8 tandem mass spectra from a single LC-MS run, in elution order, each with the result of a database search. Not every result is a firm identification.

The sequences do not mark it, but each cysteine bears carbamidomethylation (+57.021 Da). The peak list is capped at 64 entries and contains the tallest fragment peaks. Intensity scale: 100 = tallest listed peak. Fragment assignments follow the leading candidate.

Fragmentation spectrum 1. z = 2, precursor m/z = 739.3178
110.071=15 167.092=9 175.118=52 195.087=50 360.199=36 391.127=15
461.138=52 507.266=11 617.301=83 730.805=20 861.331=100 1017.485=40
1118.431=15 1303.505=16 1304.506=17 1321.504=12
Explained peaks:
ion	m/z
y1	175.118
y3	360.199
y5	617.301
y9	1017.485
b2	195.087
b4	461.138
b8	861.331
b10	1118.431
b12	1303.505
a2	167.092
parent-NH3^2	730.805
imm(H)	110.071
b12 M+1	1304.506
Top hit: GHEDTIADQEANR + a sodium ion in place of a proton (+21.982 Da) (site open) - about even, 40%

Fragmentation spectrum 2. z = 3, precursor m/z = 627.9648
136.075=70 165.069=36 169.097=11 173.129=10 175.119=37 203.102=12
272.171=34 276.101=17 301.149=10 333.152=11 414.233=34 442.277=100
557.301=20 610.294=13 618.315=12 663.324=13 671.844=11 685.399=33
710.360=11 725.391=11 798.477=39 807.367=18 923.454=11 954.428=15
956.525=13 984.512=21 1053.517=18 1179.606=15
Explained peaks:
ion	m/z
y1	175.119
y2	272.171
y4	442.277
y5	557.301
y6	685.399
y7	798.477
y10	1179.606
y11^2	671.844
b2	276.101
y11-NH3^2	663.324
KDLG internal	414.233
imm(Y)	136.075
Top hit: M(ox)QTYYEDHLKDLGPR - almost certain, 99%
Elemental formula: C82H124N22O27S
Precursor error: -0.1 ppm

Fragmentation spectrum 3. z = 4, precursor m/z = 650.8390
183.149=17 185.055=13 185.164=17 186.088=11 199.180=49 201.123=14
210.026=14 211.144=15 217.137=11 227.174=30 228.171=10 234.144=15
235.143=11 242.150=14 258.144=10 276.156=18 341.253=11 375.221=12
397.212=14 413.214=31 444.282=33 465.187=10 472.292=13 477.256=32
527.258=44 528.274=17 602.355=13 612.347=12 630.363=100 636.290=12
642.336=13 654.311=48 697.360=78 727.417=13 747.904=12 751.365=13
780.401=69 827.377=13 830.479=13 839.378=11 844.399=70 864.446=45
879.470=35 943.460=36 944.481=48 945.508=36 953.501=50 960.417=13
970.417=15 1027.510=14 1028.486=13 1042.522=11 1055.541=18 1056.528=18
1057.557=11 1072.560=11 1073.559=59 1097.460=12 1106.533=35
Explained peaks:
ion	m/z
y2	276.156
y3	413.214
y4	527.258
y6	697.360
y7	844.399
y8	943.460
y9	1106.533
b2	228.171
b3	341.253
b4	472.292
b6	630.363
b7	727.417
b12^2	642.336
y2-H2O	258.144
y7-CH4SO	780.401
y7-NH3	827.377
y8-CH4SO	879.470
b2-NH3	211.144
b6-H2O	612.347
PPKDDT internal	654.311
Top hit: KVIMSAPPKDDTPIYVM(ox)GINHEK with an M+1 precursor - almost certain, 99%
Elemental formula: C115H187N29O35S2
From protein: Glyceraldehyde-3-phosphate dehydrogenase (PBANKA_1326400, A0A509AQ04)
Organism: Plasmodium berghei

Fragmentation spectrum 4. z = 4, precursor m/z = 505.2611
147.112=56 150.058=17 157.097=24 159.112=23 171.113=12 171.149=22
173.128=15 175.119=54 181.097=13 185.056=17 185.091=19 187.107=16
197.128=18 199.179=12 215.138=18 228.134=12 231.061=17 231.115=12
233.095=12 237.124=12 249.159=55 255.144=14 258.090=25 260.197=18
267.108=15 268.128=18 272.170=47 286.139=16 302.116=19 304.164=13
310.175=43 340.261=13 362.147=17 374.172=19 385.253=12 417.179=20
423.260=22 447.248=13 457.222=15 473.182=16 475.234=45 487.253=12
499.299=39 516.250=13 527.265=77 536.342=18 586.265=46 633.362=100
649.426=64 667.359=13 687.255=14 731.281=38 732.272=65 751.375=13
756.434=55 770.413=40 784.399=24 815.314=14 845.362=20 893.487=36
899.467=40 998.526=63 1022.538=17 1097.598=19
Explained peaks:
ion	m/z
y1	175.119
y2	272.170
y3	385.253
y4	499.299
y7	756.434
y8	893.487
y8^2	447.248
y9	1022.538
y12^2	667.359
y2-NH3	255.144
Top hit: IPCSQ(deam)PPTIEHGSINLPR with an M+1 precursor - about even, 55% / IPCSQPPTIEHGSINLPR with an M+2 precursor - less likely, 35%
Deamidation and a 13C precursor both add about 1 Da.

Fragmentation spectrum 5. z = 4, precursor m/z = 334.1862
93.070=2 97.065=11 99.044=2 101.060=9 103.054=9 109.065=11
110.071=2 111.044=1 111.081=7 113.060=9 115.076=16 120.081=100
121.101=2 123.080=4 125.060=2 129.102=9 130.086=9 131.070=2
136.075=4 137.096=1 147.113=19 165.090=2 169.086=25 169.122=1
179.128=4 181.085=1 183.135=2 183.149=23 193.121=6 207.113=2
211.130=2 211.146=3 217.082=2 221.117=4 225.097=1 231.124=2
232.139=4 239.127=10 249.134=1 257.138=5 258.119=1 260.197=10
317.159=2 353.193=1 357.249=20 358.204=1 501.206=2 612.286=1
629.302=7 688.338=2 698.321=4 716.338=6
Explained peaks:
ion	m/z
y1	147.113
y2	260.197
y3	357.249
y3^2	179.128
b3	353.193
b5	629.302
y1-H2O	129.102
y1-NH3	130.086
b2-NH3	249.134
PI-CO internal	183.149
PI internal	211.146
SE internal	217.082
HS internal	225.097
HSEF internal	501.206
imm(H)	110.071
imm(F)	120.081
Top hit: KHSEFISFPIK with an M+1 precursor - highly likely, 90%
Elemental formula: C64H97N15O16
From protein: Heat shock protein 90, putative (PBANKA_0805700, A0A509ANB9)
Organism: Plasmodium berghei

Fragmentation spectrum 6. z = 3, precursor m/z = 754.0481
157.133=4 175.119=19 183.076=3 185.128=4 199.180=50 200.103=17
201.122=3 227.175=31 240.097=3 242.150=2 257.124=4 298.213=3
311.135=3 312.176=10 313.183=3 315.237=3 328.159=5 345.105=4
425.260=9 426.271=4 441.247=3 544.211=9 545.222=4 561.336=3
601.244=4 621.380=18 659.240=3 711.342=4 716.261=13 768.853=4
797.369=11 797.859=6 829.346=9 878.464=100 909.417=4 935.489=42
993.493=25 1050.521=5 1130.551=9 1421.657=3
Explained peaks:
ion	m/z
y1	175.119
y2	312.176
y3	425.260
y5	621.380
y7	878.464
y8	993.493
y9	1130.551
y12	1421.657
y12^2	711.342
y13^2	768.853
y14^2	797.369
b2	227.175
b3	298.213
b4	426.271
y16-NH3^2	909.417
a2	199.180
LA-CO internal	157.133
LA internal	185.128
AQ internal	200.103
QL internal	242.150
QQ internal	257.124
AQQ internal	328.159
LAQQ internal	441.247
Top hit: LLAQQLGDGSFHDPCPVIHR - almost certain, 99%
Elemental formula: C99H154N30O29S
Precursor error: +0.3 ppm

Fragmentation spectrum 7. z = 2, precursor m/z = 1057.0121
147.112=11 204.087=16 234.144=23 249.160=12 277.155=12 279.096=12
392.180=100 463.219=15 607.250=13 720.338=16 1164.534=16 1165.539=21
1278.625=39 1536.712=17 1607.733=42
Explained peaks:
ion	m/z
y1	147.112
y2	234.144
y5	607.250
y6	720.338
y10	1164.534
b2	277.155
b3	392.180
a2	249.160
YD internal	279.096
YDLA internal	463.219
y10 M+1	1165.539
Top hit: IYDLAEELSDNKLEDESK with an M+2 precursor - highly likely, 90%
Elemental formula: C90H143N21O37
From protein: Merozoite surface protein 9, putative (PBANKA_1443300, A0A509B0Y3)
Organism: Plasmodium berghei

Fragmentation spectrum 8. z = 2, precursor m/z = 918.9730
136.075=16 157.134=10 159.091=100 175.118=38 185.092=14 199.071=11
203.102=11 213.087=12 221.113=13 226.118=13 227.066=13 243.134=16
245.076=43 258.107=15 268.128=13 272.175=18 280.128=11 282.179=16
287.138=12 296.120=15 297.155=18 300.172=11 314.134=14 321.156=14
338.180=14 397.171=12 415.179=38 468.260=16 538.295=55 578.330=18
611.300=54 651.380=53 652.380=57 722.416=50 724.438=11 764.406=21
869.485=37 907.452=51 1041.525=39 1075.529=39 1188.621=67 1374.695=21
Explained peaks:
ion	m/z
y2	221.113
b2	185.092
b4	415.179
b6	611.300
b9	907.452
b11	1075.529
b12	1188.621
b13	1374.695
y2-H2O	203.102
b3-H2O	268.128
b4-H2O	397.171
PAL internal	282.179
PQA internal	297.155
PALW internal	468.260
PQAPAL internal	578.330
imm(W)	159.091
Top hit: SPTEPVPQAPALWIETT - almost certain, 98%
Elemental formula: C84H129N19O27
Precursor error: +0.5 ppm

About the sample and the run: Digestion: trypsin. The data come from Q Exactive Plus.